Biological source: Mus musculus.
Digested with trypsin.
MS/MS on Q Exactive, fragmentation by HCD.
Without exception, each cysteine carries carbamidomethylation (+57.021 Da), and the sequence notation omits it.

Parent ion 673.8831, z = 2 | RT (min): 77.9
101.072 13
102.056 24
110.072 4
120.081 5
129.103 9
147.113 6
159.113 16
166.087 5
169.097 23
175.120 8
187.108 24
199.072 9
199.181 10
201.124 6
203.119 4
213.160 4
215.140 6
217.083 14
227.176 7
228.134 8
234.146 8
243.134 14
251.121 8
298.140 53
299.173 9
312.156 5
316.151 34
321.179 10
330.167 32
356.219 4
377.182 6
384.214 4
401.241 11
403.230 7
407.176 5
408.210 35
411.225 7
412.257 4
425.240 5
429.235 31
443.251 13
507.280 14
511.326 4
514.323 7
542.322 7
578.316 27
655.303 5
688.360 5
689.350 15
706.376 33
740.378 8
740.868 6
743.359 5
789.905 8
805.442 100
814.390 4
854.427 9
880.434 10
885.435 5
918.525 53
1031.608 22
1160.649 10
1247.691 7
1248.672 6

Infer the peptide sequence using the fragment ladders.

Precursor m/z 673.8831, charge 2+, neutral mass 1345.752 Da.

Beginning at water plus a proton (19.018), read the y ions from the C-terminus:
y1 147.113: +128.095 = K
y2 234.146: +87.033 = S
y3 321.179: +87.033 = S
y4 408.210: +87.031 = S
y5 507.280: +99.070 = V
y6 578.316: +71.036 = A
y7 706.376: +128.060 = Q
y8 805.442: +99.066 = V
y9 918.525: +113.083 = L/I
y10 1031.608: +113.083 = L/I
y11 1160.649: +129.041 = E
y12 1247.691: +87.042 = S
Final y -> MH+: 99.07 = V

The b series goes from the N-terminus, and its starting value is a proton (1.007):
b2 187.108: +186.101 = a gap (could be S + V, in either order)
b3 316.151: +129.043 = E
b4 429.235: +113.084 = L/I
b5 542.322: +113.087 = L/I

The assignment is VSELIVQAVSSSK, and calculation gives its mass as 1345.745 Da. These steps cannot tell L from I.

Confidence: confident, 99%
Ions assigned: 147.113 [y1] | 234.146 [y2] | 321.179 [y3] | 408.210 [y4] | 507.280 [y5] | 578.316 [y6] | 706.376 [y7] | 805.442 [y8] | 403.230 [y8++] | 918.525 [y9] | 1031.608 [y10] | 1160.649 [y11] | 1247.691 [y12] | 187.108 [b2] | 316.151 [b3] | 429.235 [b4] | 542.322 [b5] | 129.103 [y1-H2O] | 688.360 [y7-H2O] | 689.350 [y7-NH3] | 169.097 [b2-H2O] | 298.140 [b3-H2O] | 411.225 [b4-H2O] | 159.113 [a2] | 401.241 [a4] | 514.323 [a5] | 199.072 [internal SE-H2O] | 199.181 [internal LI-CO] | 213.160 [internal IV] | 215.140 [internal EL-CO] | 217.083 [internal SE] | 227.176 [internal LI] | 228.134 [internal VQ] | 243.134 [internal EL] | 299.173 [internal VQA] | 312.156 [internal SEL-H2O] | 330.167 [internal SEL] | 356.219 [internal ELI] | 412.257 [internal IVQA] | 443.251 [internal SELI] | 101.072 [imm Q] | 102.056 [imm E]